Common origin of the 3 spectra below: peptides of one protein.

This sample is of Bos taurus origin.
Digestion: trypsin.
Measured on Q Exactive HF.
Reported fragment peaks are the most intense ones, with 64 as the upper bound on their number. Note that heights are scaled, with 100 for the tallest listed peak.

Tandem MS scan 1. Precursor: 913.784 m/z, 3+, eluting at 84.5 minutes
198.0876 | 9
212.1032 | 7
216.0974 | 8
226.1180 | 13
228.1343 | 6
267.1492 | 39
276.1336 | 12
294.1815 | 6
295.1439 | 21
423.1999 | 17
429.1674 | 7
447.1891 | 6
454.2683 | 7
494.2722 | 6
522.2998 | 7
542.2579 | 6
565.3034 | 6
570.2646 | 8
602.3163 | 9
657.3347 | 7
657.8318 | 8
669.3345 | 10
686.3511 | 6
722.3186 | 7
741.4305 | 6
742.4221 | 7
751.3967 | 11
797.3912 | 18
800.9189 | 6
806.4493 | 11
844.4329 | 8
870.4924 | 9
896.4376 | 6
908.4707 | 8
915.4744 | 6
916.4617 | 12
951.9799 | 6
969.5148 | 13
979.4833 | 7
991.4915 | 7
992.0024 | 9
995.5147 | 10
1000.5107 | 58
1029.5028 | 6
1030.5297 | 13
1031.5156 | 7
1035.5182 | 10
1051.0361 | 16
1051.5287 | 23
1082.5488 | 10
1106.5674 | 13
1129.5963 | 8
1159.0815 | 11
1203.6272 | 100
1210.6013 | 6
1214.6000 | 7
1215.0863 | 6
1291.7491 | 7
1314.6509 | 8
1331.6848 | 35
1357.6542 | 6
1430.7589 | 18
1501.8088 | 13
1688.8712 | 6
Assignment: FFQSETPAGSWAVQPHYQLATAFR 99%
Explained peaks: 494.2722 = y4, 565.3034 = y5, 806.4493 = y7, 969.5148 = y8, 1106.5674 = y9, 1203.6272 = y10, 602.3163 = y10^2+, 1331.6848 = y11, 1430.7589 = y12, 1501.8088 = y13, 751.3967 = y13^2+, 844.4329 = y14^2+, 916.4617 = y16^2+, 951.9799 = y17^2+, 1000.5107 = y18^2+, 1051.0361 = y19^2+, 1159.0815 = y21^2+, 295.1439 = b2, 423.1999 = b3, 1314.6509 = y11-NH3, 657.3347 = y11-H2O^2+, 657.8318 = y11-NH3^2+, 991.4915 = y18-H2O^2+, 992.0024 = y18-NH3^2+, 1214.6000 = y22-NH3^2+, 722.3186 = b6-H2O, 267.1492 = a2, 198.0876 = QS-H2O internal, 216.0974 = QS internal, 226.1180 = QP internal, 228.1343 = VQ internal, 276.1336 = FQ internal, 570.2646 = PAGSWA internal, 1051.5287 = y19^2+ M+1

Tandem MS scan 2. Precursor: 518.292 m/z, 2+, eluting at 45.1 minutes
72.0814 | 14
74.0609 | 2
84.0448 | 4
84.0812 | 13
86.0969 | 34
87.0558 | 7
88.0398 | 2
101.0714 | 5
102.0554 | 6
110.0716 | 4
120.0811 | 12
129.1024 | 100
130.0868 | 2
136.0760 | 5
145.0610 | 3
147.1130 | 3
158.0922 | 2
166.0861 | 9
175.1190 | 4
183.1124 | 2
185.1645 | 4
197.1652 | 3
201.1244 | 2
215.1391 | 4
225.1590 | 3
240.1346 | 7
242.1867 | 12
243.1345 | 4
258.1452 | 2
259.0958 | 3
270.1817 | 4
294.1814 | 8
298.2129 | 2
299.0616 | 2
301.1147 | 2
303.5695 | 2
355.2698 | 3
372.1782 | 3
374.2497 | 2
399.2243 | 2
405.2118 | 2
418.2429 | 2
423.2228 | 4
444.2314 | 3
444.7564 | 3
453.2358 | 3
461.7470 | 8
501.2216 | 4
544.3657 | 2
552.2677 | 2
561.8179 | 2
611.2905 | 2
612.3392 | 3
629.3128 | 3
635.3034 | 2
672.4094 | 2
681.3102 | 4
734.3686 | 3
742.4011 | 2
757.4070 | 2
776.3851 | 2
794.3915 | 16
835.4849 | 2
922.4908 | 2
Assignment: LKLEEEKF 99%
Explained peaks: 166.0861 = y1, 294.1814 = y2, 423.2228 = y3, 552.2677 = y4, 681.3102 = y5, 794.3915 = y6, 922.4908 = y7, 461.7470 = y7^2+, 242.1867 = b2, 355.2698 = b3, 742.4011 = b6, 405.2118 = y3-H2O, 776.3851 = y6-H2O, 453.2358 = y7-NH3^2+, 225.1590 = b2-NH3, 372.1782 = LEE internal, 501.2216 = LEEE internal, 84.0448 = immonium E-H2O, 84.0812 = immonium K-NH3, 86.0969 = immonium L/I, 102.0554 = immonium E, 120.0811 = immonium F

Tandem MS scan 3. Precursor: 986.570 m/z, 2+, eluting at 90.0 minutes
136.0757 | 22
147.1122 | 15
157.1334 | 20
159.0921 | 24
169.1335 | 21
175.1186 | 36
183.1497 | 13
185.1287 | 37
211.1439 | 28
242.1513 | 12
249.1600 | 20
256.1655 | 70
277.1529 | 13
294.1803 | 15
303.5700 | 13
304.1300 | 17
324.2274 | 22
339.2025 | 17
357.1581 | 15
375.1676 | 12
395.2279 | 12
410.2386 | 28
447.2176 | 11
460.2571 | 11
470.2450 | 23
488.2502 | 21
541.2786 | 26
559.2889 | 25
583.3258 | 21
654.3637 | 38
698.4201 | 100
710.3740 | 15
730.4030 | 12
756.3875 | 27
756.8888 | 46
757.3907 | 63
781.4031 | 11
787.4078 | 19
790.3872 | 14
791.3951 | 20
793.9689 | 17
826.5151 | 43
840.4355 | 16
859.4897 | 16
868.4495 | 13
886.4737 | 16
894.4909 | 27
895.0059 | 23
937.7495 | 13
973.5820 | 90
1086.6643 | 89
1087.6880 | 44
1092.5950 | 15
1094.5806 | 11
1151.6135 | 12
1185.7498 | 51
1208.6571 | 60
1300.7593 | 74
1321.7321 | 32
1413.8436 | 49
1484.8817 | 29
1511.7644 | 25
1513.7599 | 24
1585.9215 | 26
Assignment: ALAMTALDVIFKPELLAR 99%
Explained peaks: 175.1186 = y1, 698.4201 = y6, 826.5151 = y7, 973.5820 = y8, 1086.6643 = y9, 1185.7498 = y10, 1300.7593 = y11, 1413.8436 = y12, 1484.8817 = y13, 1585.9215 = y14, 185.1287 = b2, 256.1655 = b3, 488.2502 = b5, 559.2889 = b6, 787.4078 = b8, 886.4737 = b9, 470.2450 = b5-H2O, 541.2786 = b6-H2O, 654.3637 = b7-H2O, 868.4495 = b9-H2O, 157.1334 = a2, 460.2571 = a5, 304.1300 = AMT internal, 375.1676 = AMTA internal
Probably co-isolated: LYSTWIGGSILASLDTFK [z=2] - 147.1122 = y1, 277.1529 = b2, 294.1803 = y2, 395.2279 = y3, 710.3740 = y6, 781.4031 = y7, 894.4909 = y8, 1208.6571 = y12, 1321.7321 = y13

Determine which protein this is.
Xaa-Arg dipeptidase (PM20D2, G3X6X9).

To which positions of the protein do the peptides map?
FFQSETPAGSWAVQPHYQLATAFR (65-88), ALAMTALDVIFKPELLAR (397-414), LKLEEEKF (421-428).

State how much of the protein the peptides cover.
The sequence coverage is 50 of 428 residues, equal to 12%.